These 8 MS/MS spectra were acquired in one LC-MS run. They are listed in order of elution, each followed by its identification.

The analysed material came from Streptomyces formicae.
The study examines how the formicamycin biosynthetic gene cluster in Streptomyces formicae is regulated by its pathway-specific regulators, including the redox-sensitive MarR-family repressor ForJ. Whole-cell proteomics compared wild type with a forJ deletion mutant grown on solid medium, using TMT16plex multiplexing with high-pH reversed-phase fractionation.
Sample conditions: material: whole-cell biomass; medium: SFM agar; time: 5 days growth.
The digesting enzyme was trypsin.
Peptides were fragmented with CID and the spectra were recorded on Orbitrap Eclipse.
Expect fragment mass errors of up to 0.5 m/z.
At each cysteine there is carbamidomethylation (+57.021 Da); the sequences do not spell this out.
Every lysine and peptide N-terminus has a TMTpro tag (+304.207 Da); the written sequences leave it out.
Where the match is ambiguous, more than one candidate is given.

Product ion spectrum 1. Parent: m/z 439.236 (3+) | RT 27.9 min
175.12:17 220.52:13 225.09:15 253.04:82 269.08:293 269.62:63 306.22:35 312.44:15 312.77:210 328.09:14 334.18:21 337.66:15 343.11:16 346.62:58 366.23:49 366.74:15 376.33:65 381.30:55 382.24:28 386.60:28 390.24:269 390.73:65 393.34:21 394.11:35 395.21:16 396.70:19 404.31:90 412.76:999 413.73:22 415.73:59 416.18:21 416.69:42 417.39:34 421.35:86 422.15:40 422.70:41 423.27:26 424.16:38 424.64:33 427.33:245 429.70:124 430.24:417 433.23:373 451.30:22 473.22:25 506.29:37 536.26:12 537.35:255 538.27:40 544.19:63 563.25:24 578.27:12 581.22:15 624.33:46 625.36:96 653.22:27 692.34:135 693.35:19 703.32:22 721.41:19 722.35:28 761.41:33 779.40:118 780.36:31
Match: SGGGESPPPAR
Confidence in the match: firm
Mods: only the fixed ones
Chemical formula: C49[13C]7H91N15[15N]2O19
Species: Streptomyces formicae
Labelled peaks: 269.08 y5^2, 312.77 y6^2, 390.24 b6^2, 421.35 a2, 429.70 b7-H2O^2, 433.23 prec-H2O^3, 506.29 b3, 537.35 y5, 538.27 y5 M+1, 563.25 b4, 624.33 y6, 692.34 b5, 693.35 b5 M+1, 779.40 b6, 780.36 b6 M+1

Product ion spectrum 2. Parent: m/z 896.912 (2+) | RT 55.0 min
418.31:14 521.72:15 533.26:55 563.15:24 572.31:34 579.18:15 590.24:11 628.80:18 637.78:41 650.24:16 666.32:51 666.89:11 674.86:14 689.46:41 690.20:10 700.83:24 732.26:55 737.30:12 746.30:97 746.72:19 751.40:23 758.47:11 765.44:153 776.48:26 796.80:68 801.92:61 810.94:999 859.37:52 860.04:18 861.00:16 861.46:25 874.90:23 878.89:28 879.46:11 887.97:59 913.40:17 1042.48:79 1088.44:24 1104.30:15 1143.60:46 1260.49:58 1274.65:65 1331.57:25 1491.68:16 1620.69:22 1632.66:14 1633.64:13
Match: LDGVSHETMGCEPG
Confidence in the match: firm
Mods: only the fixed ones
Chemical formula: C67[13C]7H118N18[15N]2O27S2
Species: Streptomyces formicae
Labelled peaks: 418.31 b1, 533.26 b2, 572.31 b3-H2O, 637.78 b9^2, 650.24 y6, 666.32 b10^2, 689.46 b4, 746.30 b11^2, 751.40 y7, 758.47 b5-H2O, 776.48 b5, 810.94 b12^2, 859.37 b13^2, 887.97 prec-H2O^2, 1042.48 b7, 1143.60 b8, 1260.49 y12, 1274.65 b9, 1331.57 b10, 1491.68 b11, 1620.69 b12

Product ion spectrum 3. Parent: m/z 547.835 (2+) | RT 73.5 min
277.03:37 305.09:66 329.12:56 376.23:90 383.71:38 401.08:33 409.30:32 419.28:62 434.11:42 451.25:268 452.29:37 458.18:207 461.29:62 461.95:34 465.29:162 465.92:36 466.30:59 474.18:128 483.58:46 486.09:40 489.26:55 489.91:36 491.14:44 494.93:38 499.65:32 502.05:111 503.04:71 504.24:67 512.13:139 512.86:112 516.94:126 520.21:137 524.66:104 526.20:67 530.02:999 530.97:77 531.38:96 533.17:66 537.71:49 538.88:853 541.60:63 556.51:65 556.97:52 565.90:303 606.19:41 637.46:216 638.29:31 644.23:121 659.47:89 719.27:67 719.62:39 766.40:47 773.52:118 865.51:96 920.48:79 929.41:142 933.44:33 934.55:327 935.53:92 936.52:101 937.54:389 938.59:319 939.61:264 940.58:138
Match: ALGLNFR
Confidence in the match: good
Mods: only the fixed ones
Chemical formula: C44[13C]7H84N12[15N]2O12
Species: Streptomyces formicae
Labelled peaks: 305.09 y2-NH3, 376.23 b1, 419.28 y3-NH3, 461.29 a2, 489.26 b2, 538.88 prec-H2O^2, 606.19 y5, 659.47 b4, 719.27 y6, 773.52 b5, 920.48 b6

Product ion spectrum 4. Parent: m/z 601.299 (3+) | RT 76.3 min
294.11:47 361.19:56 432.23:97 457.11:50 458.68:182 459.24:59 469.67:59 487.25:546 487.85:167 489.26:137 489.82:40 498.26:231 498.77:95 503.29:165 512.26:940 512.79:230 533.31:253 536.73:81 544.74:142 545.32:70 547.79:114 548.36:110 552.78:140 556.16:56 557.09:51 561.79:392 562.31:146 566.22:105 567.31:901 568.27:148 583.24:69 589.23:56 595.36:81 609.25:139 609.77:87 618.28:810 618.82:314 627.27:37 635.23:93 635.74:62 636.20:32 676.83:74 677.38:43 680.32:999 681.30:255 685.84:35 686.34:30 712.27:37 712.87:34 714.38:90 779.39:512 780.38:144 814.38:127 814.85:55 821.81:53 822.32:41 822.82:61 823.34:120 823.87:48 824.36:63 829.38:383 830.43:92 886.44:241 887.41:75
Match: FDFDGHVFTAGER
Confidence in the match: firm
Mods: only the fixed ones
Chemical formula: C76[13C]7H117N19[15N]2O24
Species: Streptomyces formicae
Labelled peaks: 361.19 y3, 432.23 y4, 458.68 y8^2, 487.25 y9^2, 503.29 b6-H2O^2, 512.26 b6^2, 533.31 y5, 544.74 y10^2, 552.78 b7-H2O^2, 561.79 b7^2, 567.31 b2, 568.27 b2 M+1, 595.36 prec-H2O^3, 618.28 y11^2, 635.23 b8^2, 680.32 y6, 681.30 y6 M+1, 685.84 b9^2, 714.38 b3, 779.39 y7, 780.38 y7 M+1, 814.38 b12^2, 829.38 b4, 830.43 b4 M+1, 886.44 b5, 887.41 b5 M+1

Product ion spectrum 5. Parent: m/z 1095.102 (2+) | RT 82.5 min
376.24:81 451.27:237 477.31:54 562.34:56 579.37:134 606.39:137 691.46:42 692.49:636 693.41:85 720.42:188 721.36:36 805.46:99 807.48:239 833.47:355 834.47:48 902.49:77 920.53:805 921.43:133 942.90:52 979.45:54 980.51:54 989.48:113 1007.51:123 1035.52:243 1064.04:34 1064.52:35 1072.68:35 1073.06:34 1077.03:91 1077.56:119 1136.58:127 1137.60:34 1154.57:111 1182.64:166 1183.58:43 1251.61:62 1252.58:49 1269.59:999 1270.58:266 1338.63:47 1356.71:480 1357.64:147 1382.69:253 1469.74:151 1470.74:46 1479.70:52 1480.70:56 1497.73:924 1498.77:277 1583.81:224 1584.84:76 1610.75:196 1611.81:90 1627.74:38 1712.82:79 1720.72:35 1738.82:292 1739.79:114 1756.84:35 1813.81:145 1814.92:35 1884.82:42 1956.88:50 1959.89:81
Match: ATENLSSFDLDLQK
Confidence in the match: firm
Mods: only the fixed ones
Chemical formula: C84[13C]14H159N19[15N]4O32
Species: Streptomyces formicae
Labelled peaks: 376.24 b1, 451.27 y1, 477.31 b2, 562.34 y2-NH3, 579.37 y2, 606.39 b3, 692.49 y3, 693.41 y3 M+1, 720.42 b4, 721.36 b4 M+1, 805.46 a5, 807.48 y4, 833.47 b5, 834.47 b5 M+1, 920.53 y5, 921.43 y5 M+1, 979.45 a7, 989.48 b7-H2O, 1007.51 b7, 1035.52 y6, 1136.58 b8-H2O, 1154.57 b8, 1182.64 y7, 1183.58 y7 M+1, 1269.59 y8 or b9, 1338.63 y9-H2O, 1356.71 y9, 1357.64 y9 M+1, 1382.69 b10, 1469.74 y10, 1470.74 y10 M+1, 1479.70 b11-H2O, 1480.70 b11-NH3, 1497.73 b11, 1498.77 b11 M+1, 1583.81 y11, 1584.84 y11 M+1, 1610.75 b12, 1611.81 b12 M+1, 1712.82 y12, 1720.72 b13-H2O, 1738.82 b13, 1739.79 b13 M+1, 1813.81 y13, 1814.92 y13 M+1

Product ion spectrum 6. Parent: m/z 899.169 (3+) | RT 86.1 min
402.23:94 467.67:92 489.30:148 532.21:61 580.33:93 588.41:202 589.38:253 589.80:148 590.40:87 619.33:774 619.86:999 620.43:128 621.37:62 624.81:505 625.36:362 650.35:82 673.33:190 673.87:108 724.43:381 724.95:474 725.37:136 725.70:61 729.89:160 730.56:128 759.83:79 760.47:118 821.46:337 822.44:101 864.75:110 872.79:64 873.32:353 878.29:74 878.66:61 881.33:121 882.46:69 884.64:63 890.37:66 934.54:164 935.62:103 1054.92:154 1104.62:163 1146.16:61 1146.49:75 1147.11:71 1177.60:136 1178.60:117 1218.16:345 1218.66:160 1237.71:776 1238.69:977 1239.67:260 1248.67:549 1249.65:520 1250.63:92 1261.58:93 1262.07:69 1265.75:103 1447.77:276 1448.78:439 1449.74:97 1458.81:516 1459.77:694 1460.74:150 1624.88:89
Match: SGTATVLQDAPLPPGAEVVVQVSR
Confidence in the match: good
Mods: only the fixed ones
Chemical formula: C112[13C]7H200N30[15N]2O38
Species: Streptomyces formicae
Labelled peaks: 489.30 y4, 532.21 b3-H2O, 588.41 y5, 589.38 b9^2, 619.33 y12^2, 621.37 b4, 624.81 b10^2, 673.33 b11^2, 724.43 y14^2, 729.89 b12^2, 759.83 y15^2, 821.46 b6, 822.44 b6 M+1, 881.33 y17^2, 934.54 b7, 935.62 b7 M+1, 1054.92 b19^2, 1177.60 b9, 1178.60 b9 M+1, 1218.16 b22^2, 1237.71 y12, 1248.67 b10, 1249.65 b10 M+1, 1261.58 b23^2, 1447.77 y14, 1458.81 b12

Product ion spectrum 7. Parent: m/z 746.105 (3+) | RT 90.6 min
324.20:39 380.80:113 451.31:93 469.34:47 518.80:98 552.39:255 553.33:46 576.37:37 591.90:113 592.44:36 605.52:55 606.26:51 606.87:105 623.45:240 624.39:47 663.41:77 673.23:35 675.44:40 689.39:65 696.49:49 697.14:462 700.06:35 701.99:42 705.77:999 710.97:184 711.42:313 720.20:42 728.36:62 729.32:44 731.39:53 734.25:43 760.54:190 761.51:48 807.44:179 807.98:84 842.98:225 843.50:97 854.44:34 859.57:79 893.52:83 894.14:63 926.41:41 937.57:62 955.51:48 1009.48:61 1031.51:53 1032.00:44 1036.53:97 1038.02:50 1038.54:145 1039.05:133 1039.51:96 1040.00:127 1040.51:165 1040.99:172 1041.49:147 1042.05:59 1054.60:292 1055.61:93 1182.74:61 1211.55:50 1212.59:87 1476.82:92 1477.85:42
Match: WEYATVPLLVHATK
Confidence in the match: firm
Mods: only the fixed ones
Chemical formula: C94[13C]14H168N20[15N]4O26
Labelled peaks: 380.80 y4^2, 451.31 y1, 552.39 y2, 553.33 y2 M+1, 576.37 b7^2, 591.90 y8^2, 605.52 y3-H2O, 623.45 y3, 624.39 y3 M+1, 689.39 b9^2, 760.54 y4, 761.51 y4 M+1, 807.44 b11^2, 842.98 b12^2, 854.44 b4, 859.57 y5, 893.52 b13^2, 937.57 b5-H2O, 955.51 b5, 1036.53 b6-H2O, 1054.60 b6, 1055.61 b6 M+1, 1182.74 y8, 1476.82 b10, 1477.85 b10 M+1

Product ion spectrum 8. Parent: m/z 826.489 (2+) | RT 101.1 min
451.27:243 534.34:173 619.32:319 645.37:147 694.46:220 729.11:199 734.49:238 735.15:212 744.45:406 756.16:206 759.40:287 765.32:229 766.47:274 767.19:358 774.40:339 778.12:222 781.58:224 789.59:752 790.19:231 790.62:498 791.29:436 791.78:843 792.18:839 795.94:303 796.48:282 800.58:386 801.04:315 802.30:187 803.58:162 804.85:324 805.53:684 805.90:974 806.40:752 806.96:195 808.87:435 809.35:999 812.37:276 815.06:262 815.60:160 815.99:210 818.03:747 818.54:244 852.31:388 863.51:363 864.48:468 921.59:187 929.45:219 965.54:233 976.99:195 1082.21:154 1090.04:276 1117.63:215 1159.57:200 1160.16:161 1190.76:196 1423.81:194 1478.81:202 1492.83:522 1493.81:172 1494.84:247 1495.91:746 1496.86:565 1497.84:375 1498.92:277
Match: GTALTDLFLQIR
Confidence in the match: good
Mods: only the fixed ones
Chemical formula: C69[13C]7H127N17[15N]2O21
Species: Streptomyces formicae
Labelled peaks: 534.34 b3, 789.59 y6, 863.51 b6